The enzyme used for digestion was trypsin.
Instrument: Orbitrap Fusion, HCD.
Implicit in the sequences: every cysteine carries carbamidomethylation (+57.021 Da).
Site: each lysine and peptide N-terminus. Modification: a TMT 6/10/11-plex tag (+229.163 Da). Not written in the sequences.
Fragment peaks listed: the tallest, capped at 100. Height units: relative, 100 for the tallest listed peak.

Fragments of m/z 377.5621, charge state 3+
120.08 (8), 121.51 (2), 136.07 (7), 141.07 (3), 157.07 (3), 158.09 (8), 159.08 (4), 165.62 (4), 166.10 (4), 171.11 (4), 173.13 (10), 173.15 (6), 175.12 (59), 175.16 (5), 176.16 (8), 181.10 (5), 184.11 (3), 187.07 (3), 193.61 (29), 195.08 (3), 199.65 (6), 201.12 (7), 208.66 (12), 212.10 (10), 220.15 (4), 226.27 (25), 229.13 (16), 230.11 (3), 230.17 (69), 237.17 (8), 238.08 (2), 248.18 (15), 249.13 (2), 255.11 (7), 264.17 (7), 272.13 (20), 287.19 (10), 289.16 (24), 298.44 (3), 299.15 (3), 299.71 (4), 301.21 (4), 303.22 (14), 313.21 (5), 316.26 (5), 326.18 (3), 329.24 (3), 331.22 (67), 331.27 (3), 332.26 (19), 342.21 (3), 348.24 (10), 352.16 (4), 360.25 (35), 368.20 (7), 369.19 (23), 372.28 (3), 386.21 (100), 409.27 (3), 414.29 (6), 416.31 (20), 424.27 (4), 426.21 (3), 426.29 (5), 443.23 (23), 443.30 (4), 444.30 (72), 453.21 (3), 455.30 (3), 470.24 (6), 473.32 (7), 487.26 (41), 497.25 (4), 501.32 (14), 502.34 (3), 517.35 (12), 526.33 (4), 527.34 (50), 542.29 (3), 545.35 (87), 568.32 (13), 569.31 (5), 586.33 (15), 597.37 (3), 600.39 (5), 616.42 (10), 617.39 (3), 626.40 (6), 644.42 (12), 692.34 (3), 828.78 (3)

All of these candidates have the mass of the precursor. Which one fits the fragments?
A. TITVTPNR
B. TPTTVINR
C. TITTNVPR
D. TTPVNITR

A, namely TITVTPNR. Ion matches (b and y): 10 for A, 4 for B, 5 for C and 2 for D.

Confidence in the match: 99%
Peak annotations:
- y1-NH3, 158.09
- int(TV-CO), 173.13
- y1, 175.12
- int(PN-CO), 184.11
- y3++, 193.61
- int(TV), 201.12
- int(PN), 212.10
- tag ion, 230.17
- y2-NH3, 272.13
- y2, 289.16
- a1, 303.22
- b1, 331.22
- y3-H2O, 368.20
- y3-NH3, 369.19
- y3, 386.21
- a2, 416.31
- b2-H2O, 426.29
- b2, 444.30
- y4-NH3, 470.24
- y4, 487.26
- a3, 517.35
- b3-H2O, 527.34
- b3, 545.35
- y5-H2O, 568.32
- y5, 586.33
- a4, 616.42
- b4-H2O, 626.40
- b4, 644.42